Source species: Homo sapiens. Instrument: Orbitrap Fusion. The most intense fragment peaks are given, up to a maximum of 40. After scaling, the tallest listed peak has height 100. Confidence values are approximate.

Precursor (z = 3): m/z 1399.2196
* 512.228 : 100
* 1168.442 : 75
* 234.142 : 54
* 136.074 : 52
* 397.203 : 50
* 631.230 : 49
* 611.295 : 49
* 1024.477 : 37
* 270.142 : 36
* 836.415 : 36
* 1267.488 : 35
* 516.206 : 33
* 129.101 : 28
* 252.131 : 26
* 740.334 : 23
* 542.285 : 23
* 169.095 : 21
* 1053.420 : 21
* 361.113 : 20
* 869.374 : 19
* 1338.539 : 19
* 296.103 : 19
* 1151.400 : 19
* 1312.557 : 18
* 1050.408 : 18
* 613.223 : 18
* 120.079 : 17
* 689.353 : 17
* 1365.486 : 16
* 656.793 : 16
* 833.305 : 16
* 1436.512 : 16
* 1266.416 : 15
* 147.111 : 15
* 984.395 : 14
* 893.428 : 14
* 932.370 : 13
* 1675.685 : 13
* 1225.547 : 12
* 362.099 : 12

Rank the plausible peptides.
KQLGDFFGMSNSYAEC(cam)YPATMDDMAVDS(ph)DEEVDYSK
Match probability: 0.99
Alternative assignments: nothing close

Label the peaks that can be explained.
512.228 y(4), 1168.442 y(10)-H3PO4, 234.142 y(2), 136.074 imm. Y, 397.203 y(3), 631.230 int(PATMDD), 611.295 y(5), 1024.477 b(9), 270.142 int(PAT), 836.415 b(7), 1267.488 y(11)-H3PO4, 516.206 int(PATMD), 129.101 y(1)-H2O, 252.131 int(PAT-H2O), 740.334 y(6), 542.285 b(5), 169.095 int(PA), 1053.420 y(9)-H3PO4, 361.113 int(AEC(cam)), 869.374 y(7), 1338.539 y(12)-H3PO4, 1151.400 y(9), 1312.557 b(12), 1050.408 y(19)-H3PO4++, 120.079 b(2)-H2O++, 689.353 b(6), 1365.486 y(11), 656.793 b(12)++, 1436.512 y(12), 1266.416 y(10), 147.111 y(1), 984.395 y(8), 893.428 b(8), 1675.685 b(15), 1225.547 b(11), 362.099 int(MDD)

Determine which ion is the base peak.
The peak at m/z 512.228 is y(4): the last 4 residues (DYSK), charge 1+.

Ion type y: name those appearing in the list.
y1, y2, y3, y4, y5, y6, y7, y8, y9, y10, y11 and y12.